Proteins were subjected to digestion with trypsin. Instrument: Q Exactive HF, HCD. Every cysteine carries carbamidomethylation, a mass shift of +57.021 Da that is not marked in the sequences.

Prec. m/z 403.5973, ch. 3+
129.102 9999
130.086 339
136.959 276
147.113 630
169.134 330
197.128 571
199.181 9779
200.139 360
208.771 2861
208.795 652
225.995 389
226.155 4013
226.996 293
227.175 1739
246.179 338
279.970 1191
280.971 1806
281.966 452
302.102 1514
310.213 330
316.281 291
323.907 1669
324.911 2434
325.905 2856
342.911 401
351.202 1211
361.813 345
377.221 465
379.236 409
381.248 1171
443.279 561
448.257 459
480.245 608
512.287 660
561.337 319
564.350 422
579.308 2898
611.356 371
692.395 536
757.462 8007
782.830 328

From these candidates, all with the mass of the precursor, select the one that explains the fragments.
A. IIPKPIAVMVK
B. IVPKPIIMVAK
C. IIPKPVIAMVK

Option C: IIPKPVIAMVK. A count of matched b and y ions gives 7 for A, 4 for B and 9 for C.

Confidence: confident, 99%
Ions assigned:
147.113,y1
246.179,y2
377.221,y3
448.257,y4
561.337,y5
757.462,y7
379.236,y7(2+)
443.279,y8(2+)
227.175,b2
129.102,y1-H2O
130.086,y1-NH3
199.181,a2
310.213,internal-PVI
381.248,internal-PVIA
512.287,internal-PVIAM
611.356,internal-PVIAMV